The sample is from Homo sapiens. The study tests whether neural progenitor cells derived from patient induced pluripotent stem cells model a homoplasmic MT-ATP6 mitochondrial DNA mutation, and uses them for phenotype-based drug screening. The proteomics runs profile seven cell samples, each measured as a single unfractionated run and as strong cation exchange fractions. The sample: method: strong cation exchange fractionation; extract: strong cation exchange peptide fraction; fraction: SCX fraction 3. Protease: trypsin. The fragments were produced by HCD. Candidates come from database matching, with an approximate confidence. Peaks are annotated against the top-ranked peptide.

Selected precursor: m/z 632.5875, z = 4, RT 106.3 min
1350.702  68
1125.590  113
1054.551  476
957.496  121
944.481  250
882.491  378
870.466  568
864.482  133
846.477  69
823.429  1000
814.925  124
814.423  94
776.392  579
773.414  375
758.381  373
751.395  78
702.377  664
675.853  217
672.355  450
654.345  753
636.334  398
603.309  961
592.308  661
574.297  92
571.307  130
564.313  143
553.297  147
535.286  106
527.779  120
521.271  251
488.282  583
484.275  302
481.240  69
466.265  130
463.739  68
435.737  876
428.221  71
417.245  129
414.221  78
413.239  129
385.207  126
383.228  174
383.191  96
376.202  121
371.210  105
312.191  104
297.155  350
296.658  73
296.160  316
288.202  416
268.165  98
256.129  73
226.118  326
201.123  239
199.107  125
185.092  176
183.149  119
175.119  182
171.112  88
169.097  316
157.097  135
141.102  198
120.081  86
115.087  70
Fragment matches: 175.119 is y1, 288.202 is y2, 417.245 is y3, 488.282 is y4, 603.309 is y5, 702.377 is y6, 773.414 is y7, 870.466 is y8, 435.737 is y8(2+), 957.496 is y9, 1054.551 is y10, 527.779 is y10(2+), 1125.590 is y11, 1350.702 is y13, 675.853 is y13(2+), 823.429 is y16(2+), 199.107 is b2, 413.239 is b4, 484.275 is b5, 571.307 is b6, 672.355 is b7, 882.491 is b9, 814.423 is y16-H2O(2+), 466.265 is b5-H2O, 553.297 is b6-H2O, 654.345 is b7-H2O, 751.395 is b8-H2O, 864.482 is b9-H2O, 171.112 is a2, 141.102 is AP-CO internal, 157.097 is PS-CO internal, 169.097 is AP internal, 185.092 is PS internal, 226.118 is PQ internal, 256.129 is APS internal, 268.165 is PAV internal, 296.160 is PPT internal, 297.155 is PQA internal, 312.191 is PTL internal, 383.191 is PAVD internal, 383.228 is PTLA internal, 481.240 is PQAPS internal, 521.271 is PPTPQ internal, 592.308 is PPTPQA internal, 814.925 is y16-H2O(2+) isotope
Leading candidate: TPTLASTPIPPTPQAPSPAVDAEIR (98%)
Modifications: none
Formula: C112H183N29O37
Theoretical neutral mass: 2526.3330 Da
Precursor mass error: -4.8 ppm
Intensity explained: 81%
Neutral mass: 2526.321 Da
Order not fixed by the main ion series: T1-P2, T3-L4, P8-I9, P10-T12, P13-Q14